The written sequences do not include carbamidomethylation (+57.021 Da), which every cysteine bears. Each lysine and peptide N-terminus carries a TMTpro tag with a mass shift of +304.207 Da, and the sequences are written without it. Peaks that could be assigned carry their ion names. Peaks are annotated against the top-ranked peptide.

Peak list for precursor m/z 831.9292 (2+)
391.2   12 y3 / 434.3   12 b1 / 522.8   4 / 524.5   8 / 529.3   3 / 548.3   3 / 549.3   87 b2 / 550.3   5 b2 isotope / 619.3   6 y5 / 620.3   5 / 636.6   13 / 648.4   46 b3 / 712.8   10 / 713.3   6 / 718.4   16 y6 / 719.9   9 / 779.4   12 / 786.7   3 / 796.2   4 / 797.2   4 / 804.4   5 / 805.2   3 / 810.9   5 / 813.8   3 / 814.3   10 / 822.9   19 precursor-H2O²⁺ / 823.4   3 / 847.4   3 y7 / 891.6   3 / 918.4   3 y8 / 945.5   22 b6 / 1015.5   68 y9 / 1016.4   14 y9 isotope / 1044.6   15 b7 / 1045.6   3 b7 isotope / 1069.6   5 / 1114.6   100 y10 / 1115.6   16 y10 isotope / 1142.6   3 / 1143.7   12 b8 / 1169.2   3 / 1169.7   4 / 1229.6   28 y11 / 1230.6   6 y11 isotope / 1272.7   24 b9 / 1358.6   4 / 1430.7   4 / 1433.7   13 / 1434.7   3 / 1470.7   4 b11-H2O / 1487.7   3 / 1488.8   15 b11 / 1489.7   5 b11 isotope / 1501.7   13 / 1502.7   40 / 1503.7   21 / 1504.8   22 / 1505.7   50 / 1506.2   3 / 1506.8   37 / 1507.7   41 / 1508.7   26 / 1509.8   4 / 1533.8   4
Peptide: EDVPAEVVESER [firm]
Monoisotopic mass: 1661.8433 Da; Bonds covered: 10 of 11; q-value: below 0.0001; Taxon: Streptomyces formicae

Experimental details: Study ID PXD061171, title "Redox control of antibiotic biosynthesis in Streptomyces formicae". The specimen is from Streptomyces formicae. Recorded for this sample: material: whole-cell biomass; medium: SFM agar; time: 5 days growth. The protease here was trypsin. Instrument: Orbitrap Eclipse, CID. Fragment m/z values are accurate only to about 0.5.